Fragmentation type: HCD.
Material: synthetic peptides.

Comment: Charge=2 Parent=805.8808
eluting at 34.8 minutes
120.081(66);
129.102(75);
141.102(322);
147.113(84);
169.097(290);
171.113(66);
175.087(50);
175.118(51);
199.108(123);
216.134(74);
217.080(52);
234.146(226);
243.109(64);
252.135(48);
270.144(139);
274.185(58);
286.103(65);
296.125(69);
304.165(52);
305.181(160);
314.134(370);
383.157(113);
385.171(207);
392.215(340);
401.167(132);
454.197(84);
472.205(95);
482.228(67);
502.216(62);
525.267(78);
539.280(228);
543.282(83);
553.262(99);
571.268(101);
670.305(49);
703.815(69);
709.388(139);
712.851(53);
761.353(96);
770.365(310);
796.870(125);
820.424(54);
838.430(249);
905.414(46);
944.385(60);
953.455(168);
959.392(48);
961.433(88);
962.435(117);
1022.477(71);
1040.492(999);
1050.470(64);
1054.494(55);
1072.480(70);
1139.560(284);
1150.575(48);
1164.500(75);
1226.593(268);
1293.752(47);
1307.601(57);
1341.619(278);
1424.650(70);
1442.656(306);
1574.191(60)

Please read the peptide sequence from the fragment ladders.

Charge 2+ and m/z 805.8808 put the neutral mass of the precursor at 1609.747 Da.

y-ion series, C-terminus onward, starting at 19.018 (water plus a proton):
y1 147.113: +128.095 = K
y2 234.146: +87.033 = S
y3 305.181: +71.035 = A
y4 392.215: +87.034 = S
y5 539.280: +147.065 = F
y7 709.388: +170.108 = maybe A + V, or G + L/I; order not shown
y8 838.430: +129.042 = E
y9 953.455: +115.025 = D
y10 1040.492: +87.037 = S
y11 1139.560: +99.068 = V
y12 1226.593: +87.033 = S
y13 1341.619: +115.026 = D
y14 1442.656: +101.037 = T
Going from the last y ion to the whole peptide (MH+): 168.10 = maybe A + P; order not shown

The b series is read from the N-terminus and starts from a proton (1.007):
b2 169.097: +168.090 = maybe A + P; order not shown
b3 270.144: +101.047 = T
b4 385.171: +115.027 = D
b5 472.205: +87.034 = S
b6 571.268: +99.063 = V
b? 959.392: +388.124 = residues not identified by this step
b? 1072.480: +113.088 = L/I

The complement of y 709.388 lies 57.02 from b 959.392: G

Partial sequence: <168.090>TDSVSDEGLFSASK. L = Leu or Ile.

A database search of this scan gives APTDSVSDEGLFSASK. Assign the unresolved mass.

168.090: AP, 168.090 by calculation
Total: 1609.747 Da calculated, 1609.747 Da from the precursor.

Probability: 0.99
Peaks accounted for:
- Imm-F, 120.081
- y1-H2O, 129.102
- a2, 141.102
- y1, 147.113
- b2, 169.097
- internal GL, 171.113
- internal PT, 199.108
- y2-H2O, 216.134
- internal TD, 217.080
- y2, 234.146
- b3-H2O, 252.135
- b3, 270.144
- internal PTD-H2O, 296.125
- y3, 305.181
- internal PTD, 314.134
- b4, 385.171
- y4, 392.215
- internal PTDS, 401.167
- b5-H2O, 454.197
- b5, 472.205
- y5, 539.280
- b6-H2O, 553.262
- b6, 571.268
- y7, 709.388
- y15-H2O 2+, 761.353
- y15 2+, 770.365
- prec-H2O 2+, 796.870
- y8-H2O, 820.424
- y8, 838.430
- y9, 953.455
- b10, 959.392
- y10-H2O, 1022.477
- y10, 1040.492
- b11, 1072.480
- y11, 1139.560
- y12, 1226.593
- y13, 1341.619
- y14-H2O, 1424.650
- y14, 1442.656